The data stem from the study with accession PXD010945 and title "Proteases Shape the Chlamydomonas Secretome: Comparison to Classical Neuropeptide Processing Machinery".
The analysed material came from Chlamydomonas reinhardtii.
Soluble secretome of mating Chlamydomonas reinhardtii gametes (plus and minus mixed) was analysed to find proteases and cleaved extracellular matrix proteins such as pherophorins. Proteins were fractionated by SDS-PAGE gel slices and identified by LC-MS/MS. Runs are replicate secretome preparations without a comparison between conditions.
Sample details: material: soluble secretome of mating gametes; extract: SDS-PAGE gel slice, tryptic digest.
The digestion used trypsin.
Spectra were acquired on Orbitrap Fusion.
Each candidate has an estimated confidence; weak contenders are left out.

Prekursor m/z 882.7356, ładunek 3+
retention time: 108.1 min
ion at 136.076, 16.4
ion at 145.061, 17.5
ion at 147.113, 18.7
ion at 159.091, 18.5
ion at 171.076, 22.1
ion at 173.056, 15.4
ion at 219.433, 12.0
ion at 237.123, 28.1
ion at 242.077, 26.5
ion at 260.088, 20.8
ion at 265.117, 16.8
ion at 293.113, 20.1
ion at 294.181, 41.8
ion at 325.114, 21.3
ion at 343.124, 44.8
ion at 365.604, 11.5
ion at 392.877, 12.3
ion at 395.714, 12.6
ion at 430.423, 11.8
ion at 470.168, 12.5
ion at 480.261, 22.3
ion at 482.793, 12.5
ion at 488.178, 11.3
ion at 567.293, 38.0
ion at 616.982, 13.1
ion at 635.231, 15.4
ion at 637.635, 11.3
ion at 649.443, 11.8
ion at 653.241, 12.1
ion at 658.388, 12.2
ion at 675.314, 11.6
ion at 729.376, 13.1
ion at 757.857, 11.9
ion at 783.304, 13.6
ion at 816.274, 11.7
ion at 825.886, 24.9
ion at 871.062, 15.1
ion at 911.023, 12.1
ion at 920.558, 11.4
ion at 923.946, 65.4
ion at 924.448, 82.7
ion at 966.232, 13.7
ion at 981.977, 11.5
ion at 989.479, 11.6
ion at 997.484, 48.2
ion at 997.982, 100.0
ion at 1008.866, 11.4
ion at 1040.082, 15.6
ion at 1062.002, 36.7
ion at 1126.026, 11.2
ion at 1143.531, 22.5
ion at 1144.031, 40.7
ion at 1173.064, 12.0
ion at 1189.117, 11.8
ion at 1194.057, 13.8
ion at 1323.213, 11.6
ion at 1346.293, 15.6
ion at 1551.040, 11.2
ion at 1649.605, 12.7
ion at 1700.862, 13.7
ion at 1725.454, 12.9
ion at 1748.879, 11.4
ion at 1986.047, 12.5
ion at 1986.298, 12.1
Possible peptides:
#1 DGSTYEFPVNHTFNDNQISWFK	firm, 99%
Mods: none; Molecular formula: C121H164N30O38; Monoisotopic mass: 2645.1823 Da; Mass error: +1.0 ppm; Matched intensity: 63%; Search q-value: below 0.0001; Protein: Aconitate hydratase, mitochondrial (CHLRE_01g042750v5, A0A2K3E7I5); Location: 790-811; Protein's organism: Chlamydomonas reinhardtii; Precursor neutral mass: 2645.185 Da; Order not fixed by the main ion series: D1-G2, P8-V9, N10-I18
Peak identities: immonium Y 136.08 | a_2 145.06 | y_1 147.11 | immonium W 159.09 | b_2 173.06 | int TY-CO 237.12 | b_3-H2O 242.08 | b_3 260.09 | int TY 265.12 | int YE 293.11 | y_2 294.18 | b_4-H2O 343.12 | y_6-H2O++ 395.71 | y_3 480.26 | y_4 567.29 | b_6-H2O 635.23 | b_6 653.24 | y_13++ 825.89 | y_15++ 923.95 | y_15++ 13C 924.45 | y_16++ 997.48 | y_16++ 13C 997.98 | y_17++ 1062.00 | y_18++ 1143.53 | y_18++ 13C 1144.03 | y_19++ 1194.06